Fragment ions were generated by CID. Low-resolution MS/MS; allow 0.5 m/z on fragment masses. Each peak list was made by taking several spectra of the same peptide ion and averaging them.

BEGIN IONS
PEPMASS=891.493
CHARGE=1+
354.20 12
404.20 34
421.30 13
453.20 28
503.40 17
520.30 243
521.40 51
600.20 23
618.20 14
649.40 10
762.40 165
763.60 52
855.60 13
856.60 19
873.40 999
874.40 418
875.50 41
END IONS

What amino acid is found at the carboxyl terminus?
R (arginine).

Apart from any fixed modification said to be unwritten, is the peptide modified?
No, nothing to report.

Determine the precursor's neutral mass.
Neutral mass: 890.486 Da; formula: (m/z − 1.00728) × 1.

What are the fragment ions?
520.30  y(4)+
762.40  y(6)+ +LE
453.20  b(4)-H2O+
600.20  b(5)-H2O+
873.40  precursor-H2O+
521.40  y(4)+ isotope
763.60  y(6)+ isotope

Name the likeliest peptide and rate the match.
ELEVFVR (0.99)

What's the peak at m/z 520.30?
The ion at m/z 520.30 is y(4)+, corresponding to the last 4 residues (VFVR), charge 1+.

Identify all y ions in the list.
y4 and y6.